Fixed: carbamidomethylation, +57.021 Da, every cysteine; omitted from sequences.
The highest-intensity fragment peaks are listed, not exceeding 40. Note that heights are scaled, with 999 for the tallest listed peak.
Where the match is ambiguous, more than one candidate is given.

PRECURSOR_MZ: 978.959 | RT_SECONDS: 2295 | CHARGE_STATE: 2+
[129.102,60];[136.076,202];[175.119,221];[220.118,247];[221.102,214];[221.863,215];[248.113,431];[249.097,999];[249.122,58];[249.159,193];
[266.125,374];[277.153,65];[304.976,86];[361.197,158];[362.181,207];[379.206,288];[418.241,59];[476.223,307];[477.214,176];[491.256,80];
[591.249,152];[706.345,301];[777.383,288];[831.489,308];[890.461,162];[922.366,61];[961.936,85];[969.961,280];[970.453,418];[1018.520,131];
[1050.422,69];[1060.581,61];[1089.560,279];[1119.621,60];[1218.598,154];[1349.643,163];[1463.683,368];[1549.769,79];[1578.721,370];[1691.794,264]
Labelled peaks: 175.119: y1, 491.256: y4, 706.345: y6, 777.383: y7, 890.461: y8, 1018.520: y9, 1089.560: y10, 1218.598: y11, 1349.643: y12, 1463.683: y13, 1578.721: y14, 1691.794: y15, 266.125: b2, 379.206: b3, 248.113: b2-H2O, 249.097: b2-NH3, 361.197: b3-H2O, 362.181: b3-NH3, 476.223: b4-H2O, 477.214: b4-NH3, 591.249: b5-NH3, 922.366: b8-NH3, 1050.422: b9-NH3, 969.961: parent-H2O^2, 970.453: parent-NH3^2
Candidates:
1) QHLN[+0.9840]NMEAQLASQSTQR, 80%
2) QHLNN[+0.9840]MEAQLASQSTQR, 15%
Positional isomers that this scan does not fully resolve.
Protein's organism: Mus musculus | Neutral mass: 1955.903 Da

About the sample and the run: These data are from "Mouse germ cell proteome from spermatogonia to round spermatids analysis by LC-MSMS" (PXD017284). Biological source: Mus musculus. Sample details: material: male germ cells; fraction: fraction 1. Proteins were proteolysed with trypsin. How were the spectra acquired? On Q Exactive HF, using HCD.